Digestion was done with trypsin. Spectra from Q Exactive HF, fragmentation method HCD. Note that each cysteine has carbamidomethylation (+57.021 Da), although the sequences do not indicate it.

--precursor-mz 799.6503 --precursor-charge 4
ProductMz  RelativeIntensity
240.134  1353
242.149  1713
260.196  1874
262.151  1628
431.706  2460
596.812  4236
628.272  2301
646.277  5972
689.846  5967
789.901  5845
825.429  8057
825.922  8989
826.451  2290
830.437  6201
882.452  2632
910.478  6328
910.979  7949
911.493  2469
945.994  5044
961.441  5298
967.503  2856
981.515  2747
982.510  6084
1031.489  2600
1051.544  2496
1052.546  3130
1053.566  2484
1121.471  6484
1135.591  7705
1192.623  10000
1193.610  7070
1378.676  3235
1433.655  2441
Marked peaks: 260.196 -> y2 +LK | 830.437 -> y9 | 967.503 -> y10 +H | 1135.591 -> y12 +PA | 1192.623 -> y13 +G | 596.812 -> y13²⁺ | 1378.676 -> y14 +W | 689.846 -> y14²⁺ | 789.901 -> y16²⁺ +SL | 825.429 -> y17²⁺ +A | 910.478 -> y19²⁺ +GI | 945.994 -> y20²⁺ +A | 981.515 -> y21²⁺ +A | 646.277 -> b8 | 961.441 -> b11 +PFA | 1121.471 -> b12 +C | 1433.655 -> b16 | 628.272 -> b8-H2O | 242.149 -> internal AGI | 910.979 -> y19²⁺ M+1
Suggested sequence: TAGSSGANPFACIAAGIASLWGPAHGGANEAALK 90%
Calculated monoisotopic mass: 3194.5567 Da
Intensity explained: 69%
Bonds covered: 15 of 33
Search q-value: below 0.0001
Measured neutral mass: 3194.572 Da
Order taken from the database: T1-N8, P9-A11, S19-L20, P23-A24, G26-A32, L33-K34